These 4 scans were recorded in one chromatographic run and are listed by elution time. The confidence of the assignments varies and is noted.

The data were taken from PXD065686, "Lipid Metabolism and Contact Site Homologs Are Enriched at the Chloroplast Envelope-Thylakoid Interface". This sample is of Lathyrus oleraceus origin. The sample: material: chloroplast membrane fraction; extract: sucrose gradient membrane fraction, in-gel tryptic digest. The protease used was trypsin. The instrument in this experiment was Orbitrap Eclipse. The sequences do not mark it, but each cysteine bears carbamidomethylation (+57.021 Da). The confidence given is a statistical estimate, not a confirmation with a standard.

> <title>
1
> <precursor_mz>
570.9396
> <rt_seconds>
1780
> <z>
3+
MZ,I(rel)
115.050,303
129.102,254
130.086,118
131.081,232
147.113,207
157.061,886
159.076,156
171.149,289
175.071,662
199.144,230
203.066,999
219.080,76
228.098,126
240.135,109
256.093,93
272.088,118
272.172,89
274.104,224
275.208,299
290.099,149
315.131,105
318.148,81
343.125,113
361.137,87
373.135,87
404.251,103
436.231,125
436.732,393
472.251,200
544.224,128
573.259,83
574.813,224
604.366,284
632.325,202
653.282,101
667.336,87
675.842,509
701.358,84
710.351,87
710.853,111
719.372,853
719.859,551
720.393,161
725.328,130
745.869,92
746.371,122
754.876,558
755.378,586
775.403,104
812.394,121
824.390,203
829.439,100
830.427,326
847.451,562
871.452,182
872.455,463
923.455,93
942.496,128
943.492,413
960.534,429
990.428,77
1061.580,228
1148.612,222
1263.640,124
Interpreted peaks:
| m/z | ion |
|---|---|
| 147.113 | y1 |
| 275.208 | y2 |
| 404.251 | y3 |
| 604.366 | y5 |
| 847.451 | y7 |
| 960.534 | y8 |
| 1061.580 | y9 |
| 1148.612 | y10 |
| 574.813 | y10^2+ |
| 1263.640 | y11 |
| 632.325 | y11^2+ |
| 675.842 | y12^2+ |
| 754.876 | y14^2+ |
| 812.394 | y15^2+ |
| 203.066 | b2 |
| 274.104 | b3 |
| 361.137 | b4 |
| 129.102 | y1-H2O |
| 130.086 | y1-NH3 |
| 829.439 | y7-H2O |
| 830.427 | y7-NH3 |
| 710.351 | y13-H2O^2+ |
| 745.869 | y14-H2O^2+ |
| 256.093 | b3-H2O |
| 343.125 | b4-H2O |
| 175.071 | a2 |
| 131.081 | internal-AS-CO |
| 159.076 | internal-AS |
| 272.088 | internal-SSD-H2O |
| 290.099 | internal-SSD |
| 710.853 | y13-H2O^2+ iso1 |
| 746.371 | y14-H2O^2+ iso1 |
| 755.378 | y14^2+ iso1 |
Best match: SDASSDSTLQN(+0.98)SLEKK, probability 0.85 or SDASSDSTLQ(+0.98)NSLEKK, probability 0.15
Monoisotopic mass: 1709.7956 Da

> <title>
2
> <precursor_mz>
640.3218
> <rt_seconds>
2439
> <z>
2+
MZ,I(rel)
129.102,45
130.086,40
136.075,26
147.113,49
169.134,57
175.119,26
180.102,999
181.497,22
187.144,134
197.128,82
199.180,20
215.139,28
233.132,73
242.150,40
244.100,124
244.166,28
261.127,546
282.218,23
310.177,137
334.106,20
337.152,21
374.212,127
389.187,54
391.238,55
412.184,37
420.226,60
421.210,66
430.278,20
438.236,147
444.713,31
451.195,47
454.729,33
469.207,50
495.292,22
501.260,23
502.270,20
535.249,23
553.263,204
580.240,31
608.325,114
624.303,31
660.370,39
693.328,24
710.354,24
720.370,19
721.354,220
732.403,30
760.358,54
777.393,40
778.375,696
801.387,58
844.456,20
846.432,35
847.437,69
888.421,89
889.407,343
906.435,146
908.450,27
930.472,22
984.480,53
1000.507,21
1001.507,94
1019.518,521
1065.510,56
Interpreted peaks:
| m/z | ion |
|---|---|
| 147.113 | y1 |
| 310.177 | y2 |
| 438.236 | y3 |
| 553.263 | y4 |
| 624.303 | y5 |
| 721.354 | y6 |
| 778.375 | y7 |
| 906.435 | y8 |
| 1019.518 | y9 |
| 261.127 | b2 |
| 374.212 | b3 |
| 502.270 | b4 |
| 129.102 | y1-H2O |
| 130.086 | y1-NH3 |
| 420.226 | y3-H2O |
| 421.210 | y3-NH3 |
| 535.249 | y4-H2O |
| 889.407 | y8-NH3 |
| 197.128 | b2-CH4SO |
| 495.292 | b5-CH4SO |
| 710.354 | b7-NH3 |
| 233.132 | a2 |
| 608.325 | parent-CH4SO^2+ |
| 242.150 | internal-IQ |
| 389.187 | internal-M(+15.99)IQ |
| 412.184 | internal-PAN(+0.98)Q |
| 136.075 | immonium Y |
Best match: LM(+15.99)IQGPAN(+0.98)QYK, probability 0.99
Monoisotopic mass: 1278.6278 Da
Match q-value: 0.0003
Protein: S-adenosylmethionine carrier 1 (KIW84_071365, A0A9D4ZUQ4)
Taxon: Pisum sativum

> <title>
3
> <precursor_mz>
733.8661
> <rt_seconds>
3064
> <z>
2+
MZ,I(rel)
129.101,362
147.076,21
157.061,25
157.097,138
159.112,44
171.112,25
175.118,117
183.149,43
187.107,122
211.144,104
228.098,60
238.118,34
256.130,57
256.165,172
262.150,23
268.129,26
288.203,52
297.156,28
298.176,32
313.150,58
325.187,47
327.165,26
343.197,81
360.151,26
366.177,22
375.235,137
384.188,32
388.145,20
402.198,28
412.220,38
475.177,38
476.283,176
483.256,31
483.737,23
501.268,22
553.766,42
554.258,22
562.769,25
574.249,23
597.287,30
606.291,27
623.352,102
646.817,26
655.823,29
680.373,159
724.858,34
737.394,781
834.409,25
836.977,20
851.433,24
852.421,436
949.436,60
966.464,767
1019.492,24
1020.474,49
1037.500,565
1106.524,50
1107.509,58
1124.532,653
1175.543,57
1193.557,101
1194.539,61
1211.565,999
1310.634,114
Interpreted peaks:
| m/z | ion |
|---|---|
| 175.118 | y1 |
| 288.203 | y2 |
| 375.235 | y3 |
| 476.283 | y4 |
| 623.352 | y5 |
| 680.373 | y6 |
| 737.394 | y7 |
| 852.421 | y8 |
| 966.464 | y9 |
| 483.737 | y9^2+ |
| 1037.500 | y10 |
| 1124.532 | y11 |
| 562.769 | y11^2+ |
| 1211.565 | y12 |
| 606.291 | y12^2+ |
| 1310.634 | y13 |
| 655.823 | y13^2+ |
| 157.097 | b2 |
| 256.165 | b3 |
| 343.197 | b4 |
| 501.268 | b6 |
| 834.409 | y8-H2O |
| 949.436 | y9-NH3 |
| 1019.492 | y10-H2O |
| 1020.474 | y10-NH3 |
| 1106.524 | y11-H2O |
| 1107.509 | y11-NH3 |
| 553.766 | y11-H2O^2+ |
| 554.258 | y11-NH3^2+ |
| 1193.557 | y12-H2O |
| 1194.539 | y12-NH3 |
| 597.287 | y12-H2O^2+ |
| 646.817 | y13-H2O^2+ |
| 325.187 | b4-H2O |
| 412.220 | b5-H2O |
| 483.256 | b6-H2O |
| 129.101 | a2 |
| 724.858 | parent-H2O^2+ |
| 159.112 | internal-VS-CO |
| 187.107 | internal-VS |
| 360.151 | internal-SSAN |
| 388.145 | internal-SANN(+0.98) |
Best match: GVVSSANN(+0.98)GGFTSIR, probability 0.98
Monoisotopic mass: 1465.7161 Da

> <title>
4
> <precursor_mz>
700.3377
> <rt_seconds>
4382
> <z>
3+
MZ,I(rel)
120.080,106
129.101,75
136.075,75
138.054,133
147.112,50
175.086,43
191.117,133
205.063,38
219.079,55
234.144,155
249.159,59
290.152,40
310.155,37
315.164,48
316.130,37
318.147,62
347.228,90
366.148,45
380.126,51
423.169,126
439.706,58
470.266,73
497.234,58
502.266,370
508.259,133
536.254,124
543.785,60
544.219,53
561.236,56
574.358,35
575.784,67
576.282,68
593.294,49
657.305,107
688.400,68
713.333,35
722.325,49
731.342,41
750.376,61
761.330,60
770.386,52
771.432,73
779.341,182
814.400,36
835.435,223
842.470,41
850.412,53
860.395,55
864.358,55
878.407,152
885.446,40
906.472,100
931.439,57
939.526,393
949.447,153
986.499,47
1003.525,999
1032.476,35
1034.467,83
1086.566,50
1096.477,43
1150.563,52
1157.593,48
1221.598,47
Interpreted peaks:
| m/z | ion |
|---|---|
| 147.112 | y1 |
| 234.144 | y2 |
| 347.228 | y3 |
| 574.358 | y5 |
| 688.400 | y6 |
| 1150.563 | y10 |
| 575.784 | y10^2+ |
| 1221.598 | y11 |
| 366.148 | b3 |
| 423.169 | b4 |
| 536.254 | b5 |
| 722.325 | b7 |
| 779.341 | b8 |
| 878.407 | b9 |
| 949.447 | b10 |
| 129.101 | y1-H2O |
| 761.330 | b8-H2O |
| 860.395 | b9-H2O |
| 885.446 | b10-CH4SO |
| 931.439 | b10-H2O |
| 191.117 | a2 |
| 508.259 | a5 |
| 850.412 | a9 |
| 318.147 | internal-M(+15.99)GI |
| 120.080 | immonium F |
| 576.282 | y10^2+ iso1 |
Best match: AFM(+15.99)GIGEGVAMPAM(+31.99)NNILSK, probability 0.70 or AFM(+15.99)GIGEGVAM(+31.99)PAMNNILSK, probability 0.20